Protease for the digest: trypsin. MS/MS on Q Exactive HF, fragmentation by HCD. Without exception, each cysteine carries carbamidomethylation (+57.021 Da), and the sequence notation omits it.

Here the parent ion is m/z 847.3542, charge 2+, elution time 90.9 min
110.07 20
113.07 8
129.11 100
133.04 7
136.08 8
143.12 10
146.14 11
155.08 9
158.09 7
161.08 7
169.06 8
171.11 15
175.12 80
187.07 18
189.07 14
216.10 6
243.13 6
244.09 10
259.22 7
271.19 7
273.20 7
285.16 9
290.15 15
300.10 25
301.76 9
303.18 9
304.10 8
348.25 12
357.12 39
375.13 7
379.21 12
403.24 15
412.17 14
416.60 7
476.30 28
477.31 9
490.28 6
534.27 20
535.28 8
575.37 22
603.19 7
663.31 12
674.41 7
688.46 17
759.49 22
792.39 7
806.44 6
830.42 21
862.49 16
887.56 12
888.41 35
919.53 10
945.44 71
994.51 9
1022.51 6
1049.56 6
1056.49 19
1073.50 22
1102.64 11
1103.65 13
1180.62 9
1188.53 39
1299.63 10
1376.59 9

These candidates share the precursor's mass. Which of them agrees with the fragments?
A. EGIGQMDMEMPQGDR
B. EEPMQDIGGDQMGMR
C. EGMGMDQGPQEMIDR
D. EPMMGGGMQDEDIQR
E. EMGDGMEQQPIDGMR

Choose C, EGMGMDQGPQEMIDR.

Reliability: very high
Labelled peaks:
175.12 → y1
945.44 → y8
1188.53 → y10
357.12 → b4-H2O
300.10 → b3-H2O
1073.50 → y9
534.27 → y4
1056.49 → y9-NH3
187.07 → b2
403.24 → y3
290.15 → y2
189.07 → internal GM
663.31 → y5
244.09 → internal DQ
1376.59 → y12
155.08 → internal GP
169.06 → b2-H2O
304.10 → internal GMD
161.08 → internal GM-CO
603.19 → b6-H2O
375.13 → b4
158.09 → y1-NH3
216.10 → internal DQ-CO